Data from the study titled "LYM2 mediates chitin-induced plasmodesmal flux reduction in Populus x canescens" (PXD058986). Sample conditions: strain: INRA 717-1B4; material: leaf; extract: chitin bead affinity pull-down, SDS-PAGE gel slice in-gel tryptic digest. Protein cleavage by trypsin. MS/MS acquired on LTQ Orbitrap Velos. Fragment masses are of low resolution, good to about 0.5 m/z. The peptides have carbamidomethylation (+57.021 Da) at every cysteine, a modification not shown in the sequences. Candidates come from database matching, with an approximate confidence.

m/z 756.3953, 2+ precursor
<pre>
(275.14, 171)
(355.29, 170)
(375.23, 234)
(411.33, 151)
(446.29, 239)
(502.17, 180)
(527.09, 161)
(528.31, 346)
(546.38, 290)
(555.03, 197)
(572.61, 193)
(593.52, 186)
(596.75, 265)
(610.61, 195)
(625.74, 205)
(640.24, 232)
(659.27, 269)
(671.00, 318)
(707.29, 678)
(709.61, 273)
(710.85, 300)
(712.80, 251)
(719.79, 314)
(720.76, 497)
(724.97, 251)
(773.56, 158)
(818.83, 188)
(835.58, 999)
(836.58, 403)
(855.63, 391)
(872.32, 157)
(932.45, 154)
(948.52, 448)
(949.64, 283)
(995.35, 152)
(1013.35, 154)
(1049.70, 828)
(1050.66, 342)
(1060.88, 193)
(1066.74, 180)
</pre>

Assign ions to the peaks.
m/z 275.14: b2-18
m/z 375.23: y3
m/z 446.29: y4
m/z 546.38: b5-18
m/z 593.52: y5
m/z 610.61: y11^2
m/z 659.27: b6-18
m/z 707.29: y6
m/z 835.58: y7
m/z 836.58: y7+i
m/z 948.52: y8
m/z 949.64: y8+i
m/z 1049.70: y9
m/z 1050.66: y9+i
m/z 1066.74: b9

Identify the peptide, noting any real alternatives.
EYGLTLQNFASIR
Confidence: 0.99